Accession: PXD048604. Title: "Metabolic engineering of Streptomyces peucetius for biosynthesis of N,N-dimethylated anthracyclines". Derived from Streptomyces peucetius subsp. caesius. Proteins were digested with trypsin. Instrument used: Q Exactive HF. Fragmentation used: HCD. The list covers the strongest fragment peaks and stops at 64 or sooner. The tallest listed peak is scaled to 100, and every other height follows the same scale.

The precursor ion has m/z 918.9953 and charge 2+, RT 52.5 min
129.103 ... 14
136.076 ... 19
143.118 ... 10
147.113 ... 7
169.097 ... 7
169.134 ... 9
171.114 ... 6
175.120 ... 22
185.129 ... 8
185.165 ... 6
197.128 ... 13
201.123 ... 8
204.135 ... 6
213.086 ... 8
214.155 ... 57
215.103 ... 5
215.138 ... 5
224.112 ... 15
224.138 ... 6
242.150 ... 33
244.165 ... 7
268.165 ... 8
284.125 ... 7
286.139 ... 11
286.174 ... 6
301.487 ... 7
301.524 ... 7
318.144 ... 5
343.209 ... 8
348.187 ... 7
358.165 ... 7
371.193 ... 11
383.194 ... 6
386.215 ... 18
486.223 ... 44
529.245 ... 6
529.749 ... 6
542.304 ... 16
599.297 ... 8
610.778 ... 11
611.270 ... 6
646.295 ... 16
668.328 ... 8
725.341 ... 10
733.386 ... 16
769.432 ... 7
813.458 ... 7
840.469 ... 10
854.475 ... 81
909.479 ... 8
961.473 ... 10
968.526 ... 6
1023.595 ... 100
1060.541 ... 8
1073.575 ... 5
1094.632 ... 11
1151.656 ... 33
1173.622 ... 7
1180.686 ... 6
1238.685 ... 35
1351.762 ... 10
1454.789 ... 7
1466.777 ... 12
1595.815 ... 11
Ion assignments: 143.118 internal IG-CO, 169.097 internal AP, 171.114 internal IG, 175.120 y1, 185.129 internal AI, 201.123 internal LS, 214.155 a2, 224.138 b2-H2O, 242.150 b2, 371.193 b3, 386.215 y4, 486.223 b4, 542.304 y6, 668.328 b6-H2O, 725.341 b7-H2O, 813.458 y9, 1023.595 y11, 1094.632 y12, 1151.656 y13, 1238.685 y14, 1351.762 y15
Peptide candidates:
1) (+57.02)-ALEDLSGAPISAIGVGPGR 70%